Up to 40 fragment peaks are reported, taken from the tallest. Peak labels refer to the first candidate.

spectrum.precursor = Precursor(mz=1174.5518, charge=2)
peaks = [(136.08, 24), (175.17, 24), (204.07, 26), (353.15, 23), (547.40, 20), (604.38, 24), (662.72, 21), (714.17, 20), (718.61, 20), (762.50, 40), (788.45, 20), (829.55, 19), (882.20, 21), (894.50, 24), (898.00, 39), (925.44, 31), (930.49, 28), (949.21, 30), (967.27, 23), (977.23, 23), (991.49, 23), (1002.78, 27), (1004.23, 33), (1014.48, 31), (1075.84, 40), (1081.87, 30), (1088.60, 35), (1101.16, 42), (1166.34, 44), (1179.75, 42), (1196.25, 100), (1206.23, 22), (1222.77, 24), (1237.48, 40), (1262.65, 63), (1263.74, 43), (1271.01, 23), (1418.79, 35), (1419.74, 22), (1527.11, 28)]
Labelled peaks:
m/z 175.17: y1
m/z 547.40: y5
m/z 604.38: y6
m/z 762.50: y8
m/z 925.44: y9
m/z 1088.60: y10
m/z 1262.65: y12
m/z 1418.79: y14
m/z 829.55: b8
m/z 930.49: b9
m/z 353.15: b4-H2O
m/z 136.08: imm Y
m/z 1263.74: y12 iso1
m/z 1419.74: y14 iso1
Best hit: SLGIDVEDTGVSSYYSAGSEVGR (secure)
Chemical formula: C99H154N26O40 | Precursor error: +3.2 ppm | Bond coverage: 9 of 22 | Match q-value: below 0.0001 | Observed mass: 2347.089 Da

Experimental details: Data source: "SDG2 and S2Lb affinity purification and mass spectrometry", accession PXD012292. Sample source (organism): Arabidopsis thaliana. Conditions of this sample: material: seedlings; time: 10 days old. Digestion was done with trypsin. The mass spectrometer was Orbitrap Fusion. Fragment tolerance: 0.5 m/z.